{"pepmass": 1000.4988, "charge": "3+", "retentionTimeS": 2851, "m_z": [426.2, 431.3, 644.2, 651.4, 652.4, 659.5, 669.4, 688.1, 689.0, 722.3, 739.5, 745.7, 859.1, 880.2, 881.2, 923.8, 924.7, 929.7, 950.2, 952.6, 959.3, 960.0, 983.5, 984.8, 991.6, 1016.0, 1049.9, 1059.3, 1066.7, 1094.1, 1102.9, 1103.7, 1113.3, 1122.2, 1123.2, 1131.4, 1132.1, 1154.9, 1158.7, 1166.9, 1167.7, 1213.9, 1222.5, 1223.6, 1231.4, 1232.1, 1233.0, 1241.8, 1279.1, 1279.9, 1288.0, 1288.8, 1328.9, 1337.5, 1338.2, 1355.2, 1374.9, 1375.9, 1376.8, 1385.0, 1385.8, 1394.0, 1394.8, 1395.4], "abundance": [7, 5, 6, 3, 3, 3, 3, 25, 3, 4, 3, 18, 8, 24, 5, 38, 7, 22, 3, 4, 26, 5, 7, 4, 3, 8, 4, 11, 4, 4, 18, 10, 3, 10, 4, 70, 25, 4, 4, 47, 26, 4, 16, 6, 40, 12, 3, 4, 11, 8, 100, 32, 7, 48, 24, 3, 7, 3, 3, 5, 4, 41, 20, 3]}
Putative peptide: NVLVLEAGSSLASGPDDGNTQGEELDKKR 0.99
Molecular formula: C124H207N37O49
Intensity explained: 67%
Cleavages seen: 14 of 28
Precursor neutral mass: 2998.475 Da
Assignments:
426.2: b4
431.3: y3
651.4: b6-NH3
688.1: y12^2
722.3: b7-NH3
739.5: b7
745.7: y13^2
859.1: y25^3
880.2: y16^2
923.8: y17^2
929.7: y27^3
952.6: b10-H2O
959.3: y18^2
1059.3: y20^2
1102.9: y21^2
1122.2: y22-H2O^2
1131.4: y22^2
1166.9: y23^2
1222.5: y24-H2O^2 or y24-NH3^2
1231.4: y24^2
1241.8: b13
1279.1: y25-NH3^2 or y25-H2O^2
1288.0: y25^2
1337.5: y26^2
1394.0: y27^2

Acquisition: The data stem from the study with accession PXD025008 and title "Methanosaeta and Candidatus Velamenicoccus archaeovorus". The sample: run type: fraction series; organism: Methanosaeta and Candidatus Velamenicoccus archaeovorus (enrichment culture); material: cells; medium: methanogenic medium with limonene as carbon source; extract: 10 000 S pellet (10kS cells); fraction: gel slice 04. Proteolysis: trypsin. Fragment spectra were generated by CID and measured on LTQ Orbitrap Velos. The fragment scans are low resolution (about ±0.5 m/z).